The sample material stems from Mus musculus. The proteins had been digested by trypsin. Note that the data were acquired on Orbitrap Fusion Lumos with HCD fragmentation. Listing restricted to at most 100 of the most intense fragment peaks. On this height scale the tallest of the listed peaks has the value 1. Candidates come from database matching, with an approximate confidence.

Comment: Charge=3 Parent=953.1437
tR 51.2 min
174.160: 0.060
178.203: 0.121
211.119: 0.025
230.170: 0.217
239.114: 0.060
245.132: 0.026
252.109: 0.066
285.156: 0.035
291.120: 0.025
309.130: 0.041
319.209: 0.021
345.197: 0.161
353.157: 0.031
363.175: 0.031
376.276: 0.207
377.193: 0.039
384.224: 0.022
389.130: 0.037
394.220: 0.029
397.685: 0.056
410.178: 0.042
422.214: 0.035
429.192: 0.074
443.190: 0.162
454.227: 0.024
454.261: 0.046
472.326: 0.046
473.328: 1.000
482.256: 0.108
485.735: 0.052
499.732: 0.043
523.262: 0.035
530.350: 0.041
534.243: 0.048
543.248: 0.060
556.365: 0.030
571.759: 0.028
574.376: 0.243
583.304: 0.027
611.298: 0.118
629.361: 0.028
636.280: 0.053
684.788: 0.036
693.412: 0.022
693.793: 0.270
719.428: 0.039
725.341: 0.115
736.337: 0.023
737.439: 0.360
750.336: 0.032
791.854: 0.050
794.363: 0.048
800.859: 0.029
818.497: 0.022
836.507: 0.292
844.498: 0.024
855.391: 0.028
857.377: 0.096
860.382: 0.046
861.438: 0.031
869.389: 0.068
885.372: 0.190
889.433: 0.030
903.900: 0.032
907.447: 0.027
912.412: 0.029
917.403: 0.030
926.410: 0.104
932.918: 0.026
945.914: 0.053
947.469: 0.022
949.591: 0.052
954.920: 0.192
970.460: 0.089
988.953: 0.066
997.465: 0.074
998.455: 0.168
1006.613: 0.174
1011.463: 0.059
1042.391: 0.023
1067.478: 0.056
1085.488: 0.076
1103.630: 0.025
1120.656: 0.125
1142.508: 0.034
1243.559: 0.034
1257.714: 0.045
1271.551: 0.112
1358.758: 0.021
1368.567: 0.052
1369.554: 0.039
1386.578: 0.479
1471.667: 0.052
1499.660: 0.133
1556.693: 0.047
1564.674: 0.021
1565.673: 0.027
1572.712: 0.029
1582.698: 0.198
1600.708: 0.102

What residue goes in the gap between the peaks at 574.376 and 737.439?
The interval measures 163.063 and matches tyrosine (Y), residue mass 163.063.

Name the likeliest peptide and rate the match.
* [TMT6plex]-DHENC[Carbamidomethyl]ISGEDITHNGIVYTPK[TMT6plex]: 0.99

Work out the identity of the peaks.
m/z 211.119: int(TH-28)
m/z 230.170: cleaved tag
m/z 239.114: int(TH)
m/z 252.109: int(HN)
m/z 285.156: int(NGI)
m/z 309.130: int(HNG)
m/z 345.197: b1
m/z 353.157: int(THN)
m/z 363.175: b4^2+
m/z 376.276: y1
m/z 384.224: int(NGIV)
m/z 389.130: int(SGED)
m/z 410.178: int(THNG)
m/z 422.214: int(HNGI)
m/z 443.190: b5^2+
m/z 454.261: a2
m/z 473.328: y2
m/z 482.256: b2
m/z 499.732: b6^2+
m/z 534.243: b7-18^2+
m/z 543.248: b7^2+
m/z 556.365: y3-18
m/z 571.759: b8^2+
m/z 574.376: y3
m/z 583.304: a3
m/z 611.298: b3
m/z 629.361: y9^2+
m/z 636.280: b9^2+
m/z 684.788: b10-18^2+
m/z 693.793: b10^2+
m/z 719.428: y4-18
m/z 725.341: b4
m/z 737.439: y4
m/z 750.336: b11^2+
m/z 791.854: b12-18^2+
m/z 800.859: b12^2+
m/z 818.497: y5-18
m/z 836.507: y5
m/z 857.377: a5
m/z 860.382: b13-18^2+
m/z 869.389: b13^2+
m/z 885.372: b5
m/z 917.403: b14-18^2+
m/z 926.410: b14^2+
m/z 945.914: b15-18^2+
m/z 947.469: prec-17^3+
m/z 949.591: y6
m/z 954.920: b15^2+
m/z 970.460: a6
m/z 998.455: b6
m/z 1006.613: y7
m/z 1011.463: b16^2+
m/z 1067.478: b7-18
m/z 1085.488: b7
m/z 1103.630: y8-17
m/z 1120.656: y8
m/z 1142.508: b8
m/z 1243.559: a9
m/z 1257.714: y9
m/z 1271.551: b9
m/z 1358.758: y10
m/z 1368.567: b10-18
m/z 1369.554: b10-17
m/z 1386.578: b10
m/z 1471.667: a11
m/z 1499.660: b11
m/z 1572.712: a12
m/z 1582.698: b12-18
m/z 1600.708: b12

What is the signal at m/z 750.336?
The peak at m/z 750.336 comes from b11^2+, that is, the first 11 residues (DHENCISGEDI), charge 2+.

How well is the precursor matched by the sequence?
The m/z should be 953.1445 in theory, so the error is -0.9 ppm.